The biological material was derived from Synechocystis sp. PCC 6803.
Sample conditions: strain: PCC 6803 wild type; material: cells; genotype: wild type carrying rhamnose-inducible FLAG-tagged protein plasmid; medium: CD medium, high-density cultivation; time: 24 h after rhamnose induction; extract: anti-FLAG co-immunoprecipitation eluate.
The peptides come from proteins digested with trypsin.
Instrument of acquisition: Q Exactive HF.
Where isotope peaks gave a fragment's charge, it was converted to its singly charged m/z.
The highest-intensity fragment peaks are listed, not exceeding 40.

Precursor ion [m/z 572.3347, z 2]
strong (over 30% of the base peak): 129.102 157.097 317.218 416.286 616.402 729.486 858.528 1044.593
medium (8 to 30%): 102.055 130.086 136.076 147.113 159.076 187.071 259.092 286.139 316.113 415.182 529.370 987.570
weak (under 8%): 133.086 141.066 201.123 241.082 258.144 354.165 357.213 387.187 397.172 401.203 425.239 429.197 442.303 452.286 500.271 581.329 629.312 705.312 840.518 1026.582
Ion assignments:
y10 1044.593
y6 616.402
y7 729.486
b2 157.097
y8 858.528
y3 317.218
y4 416.286
a2 129.102
GE internal 187.071
imm. E 102.055
y9 987.570
GEE internal 316.113
y1 147.113
b3 286.139
b4 415.182
EE internal 259.092
y5 529.370
y1-NH3 130.086
GE-CO internal 159.076
a3 258.144
y10-H2O 1026.582
EE-H2O internal 241.082
y8-H2O 840.518
SIVG internal 357.213
a4 387.187
GEEI internal 429.197
IS internal 201.123
b4-H2O 397.172
Plausible peptides: {"VGEEISIVGIK": "99%"}
Monoisotopic mass: 1142.6547 Da
Error: +0.1 ppm
Matched intensity: 94%
Bond coverage: 9 of 10
Order taken from the database: G9-I10